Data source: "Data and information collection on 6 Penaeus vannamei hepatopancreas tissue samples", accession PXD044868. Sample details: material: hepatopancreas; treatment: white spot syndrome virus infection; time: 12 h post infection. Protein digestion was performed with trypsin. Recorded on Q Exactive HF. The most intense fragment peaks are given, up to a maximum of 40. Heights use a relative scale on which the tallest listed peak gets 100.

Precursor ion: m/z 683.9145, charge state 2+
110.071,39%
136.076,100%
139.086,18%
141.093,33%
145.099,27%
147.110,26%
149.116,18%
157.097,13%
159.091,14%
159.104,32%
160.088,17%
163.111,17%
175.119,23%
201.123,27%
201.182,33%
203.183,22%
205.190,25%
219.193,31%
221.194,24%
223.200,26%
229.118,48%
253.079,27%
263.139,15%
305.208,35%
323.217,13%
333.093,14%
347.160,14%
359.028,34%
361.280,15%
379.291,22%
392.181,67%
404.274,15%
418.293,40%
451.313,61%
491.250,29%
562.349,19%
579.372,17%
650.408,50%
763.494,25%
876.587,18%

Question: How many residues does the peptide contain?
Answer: Residues: 9.

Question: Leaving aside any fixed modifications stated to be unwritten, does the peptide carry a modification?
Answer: Yes, an iTRAQ 8-plex tag on K9.

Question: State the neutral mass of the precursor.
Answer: Applying (m/z − 1.00728) × 2 yields 1365.814 Da.

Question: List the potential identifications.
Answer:
* DLYVLLAQK[iTRAQ8plex]: confident

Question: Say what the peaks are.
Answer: 136.076 Y immonium; 201.123 a_2+; 229.118 b_2+; 263.139 int(YV); 392.181 b_3+; 451.313 y_1+; 491.250 b_4+; 562.349 y_2-NH3+; 579.372 y_2+; 650.408 y_3+; 763.494 y_4+; 876.587 y_5+

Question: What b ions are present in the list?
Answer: b2, b3 and b4.

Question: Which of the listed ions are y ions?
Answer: y1, y2, y3, y4 and y5.

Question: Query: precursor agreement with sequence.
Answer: m/z (calc) = 683.9160; error = -2.2 ppm.

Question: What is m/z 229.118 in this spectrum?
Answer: m/z 229.118: b_2+, the first 2 residues (DL), charge 1+.